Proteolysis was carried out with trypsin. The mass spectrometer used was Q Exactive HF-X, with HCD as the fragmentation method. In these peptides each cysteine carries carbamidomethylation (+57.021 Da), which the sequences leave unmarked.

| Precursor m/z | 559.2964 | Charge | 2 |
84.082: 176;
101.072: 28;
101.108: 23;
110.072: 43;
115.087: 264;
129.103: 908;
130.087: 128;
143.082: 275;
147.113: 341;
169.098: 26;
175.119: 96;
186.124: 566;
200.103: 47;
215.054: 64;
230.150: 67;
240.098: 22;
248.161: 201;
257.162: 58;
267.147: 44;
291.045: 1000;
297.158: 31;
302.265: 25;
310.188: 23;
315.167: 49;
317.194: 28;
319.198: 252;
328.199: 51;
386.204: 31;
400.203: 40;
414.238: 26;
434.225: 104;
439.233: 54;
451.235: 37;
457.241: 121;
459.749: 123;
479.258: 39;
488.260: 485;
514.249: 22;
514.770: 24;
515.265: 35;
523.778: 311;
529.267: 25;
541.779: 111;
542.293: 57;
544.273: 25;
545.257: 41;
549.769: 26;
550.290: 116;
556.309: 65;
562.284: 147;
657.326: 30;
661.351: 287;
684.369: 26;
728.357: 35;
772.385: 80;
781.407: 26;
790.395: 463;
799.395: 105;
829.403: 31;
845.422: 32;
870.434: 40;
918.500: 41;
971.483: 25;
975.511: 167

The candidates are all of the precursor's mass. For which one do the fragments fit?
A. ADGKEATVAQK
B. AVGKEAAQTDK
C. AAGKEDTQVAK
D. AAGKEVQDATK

It is D, AAGKEVQDATK.

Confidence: confident
What each peak is: 129.103: y1-H2O | 186.124: internal GK | 488.260: y9^2 | 790.395: y7 | 147.113: y1 | 523.778: y10^2 | 661.351: y6 | 143.082: b2 | 115.087: a2 | 319.198: y3 | 248.161: y2 | 84.082: K-NH3 immonium | 975.511: y9 | 562.284: y5 | 130.087: y1-NH3 | 459.749: y8^2 | 457.241: b5 | 550.290: precursor-H2O^2 | 799.395: b8 | 434.225: y4 | 772.385: y7-H2O | 230.150: y2-H2O | 556.309: b6 | 257.162: internal AGK | 439.233: b5-H2O | 328.199: b4 | 315.167: internal GKE | 200.103: b3 | 545.257: y5-NH3 | 400.203: b8^2 | 870.434: b9 | 479.258: y9-H2O^2 | 451.235: y8-NH3^2 | 515.265: y10-NH3^2 | 386.204: internal AGKE | 297.158: internal GKE-H2O | 101.072: Q immonium | 414.238: internal GKEV | 684.369: b7 | 544.273: y5-H2O | 971.483: b10 | 514.770: y10-H2O^2 | 310.188: b4-H2O | 101.108: K immonium